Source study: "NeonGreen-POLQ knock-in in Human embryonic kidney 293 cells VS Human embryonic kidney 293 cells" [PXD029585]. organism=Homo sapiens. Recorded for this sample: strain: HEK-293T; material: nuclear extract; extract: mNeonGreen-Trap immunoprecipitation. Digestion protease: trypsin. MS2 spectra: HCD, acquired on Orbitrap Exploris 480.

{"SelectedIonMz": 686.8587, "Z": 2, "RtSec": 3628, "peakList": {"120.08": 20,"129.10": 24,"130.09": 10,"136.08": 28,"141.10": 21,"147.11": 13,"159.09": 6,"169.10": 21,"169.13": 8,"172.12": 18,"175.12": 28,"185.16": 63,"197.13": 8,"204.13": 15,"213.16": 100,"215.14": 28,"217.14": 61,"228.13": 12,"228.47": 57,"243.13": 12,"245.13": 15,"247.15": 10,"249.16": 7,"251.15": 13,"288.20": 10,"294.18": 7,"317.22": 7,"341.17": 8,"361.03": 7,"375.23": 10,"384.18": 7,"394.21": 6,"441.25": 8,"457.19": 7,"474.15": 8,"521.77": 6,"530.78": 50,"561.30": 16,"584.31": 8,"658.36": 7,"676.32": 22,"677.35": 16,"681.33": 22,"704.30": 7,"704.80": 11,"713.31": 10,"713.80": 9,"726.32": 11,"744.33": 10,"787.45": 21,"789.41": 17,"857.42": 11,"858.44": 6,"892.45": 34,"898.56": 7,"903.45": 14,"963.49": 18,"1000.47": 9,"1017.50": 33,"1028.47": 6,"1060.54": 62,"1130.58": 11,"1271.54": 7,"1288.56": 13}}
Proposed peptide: ELINNLDADSLR (confidence 0.99)
Modifications: none | Elemental formula: C57H97N17O22 | Calculated monoisotopic mass: 1371.6994 Da | Mass error: +2.5 ppm | Share of listed intensity explained: 19% | Cleavages seen: 9 of 11 | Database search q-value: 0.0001 | Protein match: S1 RNA-binding domain-containing protein 1 (SRBD1, Q8N5C6) | Protein positions: 251-262 | Precursor neutral mass: 1371.703 Da
Peaks accounted for:
1017.50 → y9
175.12 → y1
215.14 → a2
676.32 → y6
789.41 → y7
561.30 → y5
903.45 → y8
243.13 → b2
1130.58 → y10
375.23 → y3
288.20 → y2
1000.47 → y9-NH3
584.31 → b5
Likely interfering peptide: LVVPASQCGSLIGK [z=2] - y1 147.11, y2 204.13, b2 213.16, y3 317.22, y9 892.45, y10 963.49, y11 1060.54